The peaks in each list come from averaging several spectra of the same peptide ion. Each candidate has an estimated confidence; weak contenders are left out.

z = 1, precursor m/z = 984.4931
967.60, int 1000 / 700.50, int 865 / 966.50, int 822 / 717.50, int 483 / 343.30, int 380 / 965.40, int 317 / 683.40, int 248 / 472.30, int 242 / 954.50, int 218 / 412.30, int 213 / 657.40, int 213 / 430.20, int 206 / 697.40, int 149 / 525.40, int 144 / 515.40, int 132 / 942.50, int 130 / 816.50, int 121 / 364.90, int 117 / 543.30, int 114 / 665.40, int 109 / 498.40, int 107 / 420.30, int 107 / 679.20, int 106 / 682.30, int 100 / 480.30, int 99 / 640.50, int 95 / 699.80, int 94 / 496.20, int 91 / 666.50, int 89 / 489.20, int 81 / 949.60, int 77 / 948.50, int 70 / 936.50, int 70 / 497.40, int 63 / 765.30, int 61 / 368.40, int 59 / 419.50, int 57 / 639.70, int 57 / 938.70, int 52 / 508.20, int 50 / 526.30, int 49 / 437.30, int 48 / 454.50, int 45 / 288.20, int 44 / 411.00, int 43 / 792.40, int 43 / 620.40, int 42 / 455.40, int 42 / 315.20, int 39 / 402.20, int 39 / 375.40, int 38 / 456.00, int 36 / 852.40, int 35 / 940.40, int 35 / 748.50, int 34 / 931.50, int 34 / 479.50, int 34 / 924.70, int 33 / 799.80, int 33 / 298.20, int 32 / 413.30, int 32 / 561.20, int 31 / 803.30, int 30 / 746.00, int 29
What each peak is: 967.60 -> p-17, 700.50 -> y6-17, 966.50 -> p-18, 717.50 -> y6, 472.30 -> y4-17, 697.40 -> b7, 816.50 -> y7, 679.20 -> b7-18, 496.20 -> b5, 489.20 -> y4
Candidate: Q[Gln->pyro-Glu]GVPMNSLR (0.99)
PTMs: cyclisation to pyroglutamate on Q1 | Monoisotopic mass: 983.4859 Da | Cleavages seen: 4 of 8 | Organism: Homo sapiens | Order taken from the database: Q1-G2, P4-M5, N6-S7, L8-R9

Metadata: Material from Homo sapiens was analysed. Precursor fragmentation: CID. Fragment masses are of low resolution, good to about 0.5 m/z.